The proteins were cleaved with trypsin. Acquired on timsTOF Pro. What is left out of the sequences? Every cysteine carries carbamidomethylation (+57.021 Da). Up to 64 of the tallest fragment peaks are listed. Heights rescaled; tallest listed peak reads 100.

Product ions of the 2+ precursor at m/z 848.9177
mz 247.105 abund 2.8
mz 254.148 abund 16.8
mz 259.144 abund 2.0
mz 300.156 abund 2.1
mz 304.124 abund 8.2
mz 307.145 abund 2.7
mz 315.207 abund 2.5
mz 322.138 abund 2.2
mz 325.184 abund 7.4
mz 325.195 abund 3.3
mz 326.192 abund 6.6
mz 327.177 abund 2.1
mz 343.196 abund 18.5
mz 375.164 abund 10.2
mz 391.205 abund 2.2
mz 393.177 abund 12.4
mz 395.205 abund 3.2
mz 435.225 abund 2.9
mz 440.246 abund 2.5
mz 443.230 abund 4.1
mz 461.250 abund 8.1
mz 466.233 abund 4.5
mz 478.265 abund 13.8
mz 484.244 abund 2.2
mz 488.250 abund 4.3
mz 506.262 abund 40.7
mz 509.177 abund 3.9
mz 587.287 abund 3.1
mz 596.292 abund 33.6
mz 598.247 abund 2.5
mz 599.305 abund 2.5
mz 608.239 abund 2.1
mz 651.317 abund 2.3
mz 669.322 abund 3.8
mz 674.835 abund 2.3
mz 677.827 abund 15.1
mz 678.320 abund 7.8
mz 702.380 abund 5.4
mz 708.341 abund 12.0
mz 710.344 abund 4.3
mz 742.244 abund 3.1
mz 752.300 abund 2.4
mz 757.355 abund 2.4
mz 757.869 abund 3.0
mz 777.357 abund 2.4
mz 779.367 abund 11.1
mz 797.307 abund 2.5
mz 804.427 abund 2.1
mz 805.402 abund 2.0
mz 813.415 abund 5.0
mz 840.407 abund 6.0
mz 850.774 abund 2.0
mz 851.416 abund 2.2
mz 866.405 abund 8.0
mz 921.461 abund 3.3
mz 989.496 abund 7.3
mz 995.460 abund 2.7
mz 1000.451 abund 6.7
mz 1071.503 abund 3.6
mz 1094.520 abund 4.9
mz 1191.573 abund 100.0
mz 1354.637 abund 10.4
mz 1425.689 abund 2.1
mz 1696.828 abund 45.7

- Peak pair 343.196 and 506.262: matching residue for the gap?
  The spacing comes out at 163.066. That corresponds to tyrosine (Y), residue mass 163.063.

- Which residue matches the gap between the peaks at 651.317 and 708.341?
  Gap 57.024: glycine (G), residue mass 57.021.

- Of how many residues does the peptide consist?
  Its length is 17 residues.

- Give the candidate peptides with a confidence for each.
  ALSAYPVESAGQGAYGR (high, 99%)

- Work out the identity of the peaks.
  y3 = 395.205, y4 = 466.233, y6 = 651.317, y7 = 708.341, y8 = 779.367, y9 = 866.405, y10 = 995.460, y11 = 1094.520, y12 = 1191.573, y12^2 = 596.292, y13 = 1354.637, y13^2 = 677.827, y14 = 1425.689, y16^2 = 813.415, b4 = 343.196, b5 = 506.262, b7 = 702.380, b10 = 989.496, y12-H2O^2 = 587.287, y13-NH3^2 = 669.322, b3-H2O = 254.148, b4-H2O = 325.184, b5-H2O = 488.250, a5 = 478.265, precursor-NH3^2 = 840.407, precursor = 1696.828, int(SAY) = 322.138, int(LSAY) = 435.225

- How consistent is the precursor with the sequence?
  Using the theoretical m/z of 848.9181, one obtains an error of -0.5 ppm.

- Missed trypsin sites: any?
  None present.